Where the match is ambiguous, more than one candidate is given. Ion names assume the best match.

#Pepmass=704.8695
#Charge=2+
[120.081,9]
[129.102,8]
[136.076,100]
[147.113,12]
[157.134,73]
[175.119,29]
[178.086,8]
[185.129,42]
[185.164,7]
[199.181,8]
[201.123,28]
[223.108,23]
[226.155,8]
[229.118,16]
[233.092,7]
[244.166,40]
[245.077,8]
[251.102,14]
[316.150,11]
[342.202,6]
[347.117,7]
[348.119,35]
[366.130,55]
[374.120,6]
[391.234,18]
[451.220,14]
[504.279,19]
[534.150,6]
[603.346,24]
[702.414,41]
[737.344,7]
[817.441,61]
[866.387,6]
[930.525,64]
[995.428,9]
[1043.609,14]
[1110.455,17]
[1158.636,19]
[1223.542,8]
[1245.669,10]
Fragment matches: 175.12 is y1 +R | 504.28 is y4 +SIE | 603.35 is y5 +V | 702.41 is y6 +V | 817.44 is y7 +D | 930.53 is y8 +L | 1043.61 is y9 +I | 1158.64 is y10 +D | 1245.67 is y11 +S | 251.10 is b2 +YS | 366.13 is b3 +D | 233.09 is b2-18 | 348.12 is b3-18 | 223.11 is a2 | 201.12 is int(SI) | 229.12 is int(DI) | 316.15 is int(SDI) | 342.20 is int(DIL) | 136.08 is imm Y
Putative IDs: {"YSDILDVVSIER": "99%"}
Modified residues: none
Molecular formula: C62H101N15O22
Calculated mass: 1407.7246 Da
Intensity explained: 64%
Species: Trichoplusia ni
Order taken from the database: S9-E11

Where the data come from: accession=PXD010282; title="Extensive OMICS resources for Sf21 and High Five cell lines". The study covers Spodoptera frugiperda and Trichoplusia ni. Experimental condition: strain: Sf21; material: cells; extract: tryptic peptides, high pH reversed-phase prefractionated; method: MaxQuant Andromeda peak list, HCD FTMS. Digestion: trypsin. Multiply charged fragments may be listed at their singly charged m/z, since the data were charge-deconvoluted.